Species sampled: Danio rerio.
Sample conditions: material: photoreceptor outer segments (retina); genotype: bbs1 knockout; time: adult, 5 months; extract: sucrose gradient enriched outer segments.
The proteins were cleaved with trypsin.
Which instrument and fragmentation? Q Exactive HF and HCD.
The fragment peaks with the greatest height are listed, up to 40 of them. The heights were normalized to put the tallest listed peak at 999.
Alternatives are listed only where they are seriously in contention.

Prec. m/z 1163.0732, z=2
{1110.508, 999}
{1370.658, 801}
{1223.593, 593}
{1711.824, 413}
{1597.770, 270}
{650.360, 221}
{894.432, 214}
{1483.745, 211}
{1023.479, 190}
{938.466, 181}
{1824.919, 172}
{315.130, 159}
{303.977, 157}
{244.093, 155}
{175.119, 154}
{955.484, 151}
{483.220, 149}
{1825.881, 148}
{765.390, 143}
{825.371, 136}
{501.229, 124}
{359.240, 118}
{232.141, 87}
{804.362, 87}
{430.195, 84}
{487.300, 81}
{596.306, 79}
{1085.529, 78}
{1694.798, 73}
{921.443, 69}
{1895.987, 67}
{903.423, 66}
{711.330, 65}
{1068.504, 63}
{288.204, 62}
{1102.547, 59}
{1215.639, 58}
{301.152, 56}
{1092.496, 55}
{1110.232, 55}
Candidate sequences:
#1 SVNEALNNLFISEEDYQALR 99%
Mods: none | Monoisotopic mass: 2324.1285 Da | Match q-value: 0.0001 | Protein match: Clathrin heavy chain (cltca, A0A286YAZ4) | Residues: 1466-1485 | Taxon: Danio rerio | Observed mass: 2324.132 Da | Residues whose order the peaks leave open: S1-N3
Labelled peaks:
{1110.508, 999} y_9
{1370.658, 801} y_11
{1223.593, 593} y_10
{1711.824, 413} y_14
{1597.770, 270} y_13
{650.360, 221} y_5
{894.432, 214} y_7
{1483.745, 211} y_12
{1023.479, 190} y_8
{938.466, 181} b_9-NH3
{1824.919, 172} y_15
{315.130, 159} internal NEA
{303.977, 157} ?
{244.093, 155} internal NE
{175.119, 154} y_1
{955.484, 151} b_9
{483.220, 149} b_5-H2O
{1825.881, 148} ?
{765.390, 143} y_6
{825.371, 136} b_8-NH3
{501.229, 124} b_5
{359.240, 118} y_3
{232.141, 87} ?
{804.362, 87} ?
{430.195, 84} b_4
{487.300, 81} y_4
{596.306, 79} b_6-H2O
{1085.529, 78} b_10-NH3
{1694.798, 73} y_14-NH3
{921.443, 69} ?
{1895.987, 67} ?
{903.423, 66} ?
{711.330, 65} b_7-NH3
{1068.504, 63} ?
{288.204, 62} y_2
{1102.547, 59} b_10
{1215.639, 58} b_11
{301.152, 56} b_3
{1092.496, 55} y_9-H2O
{1110.232, 55} ?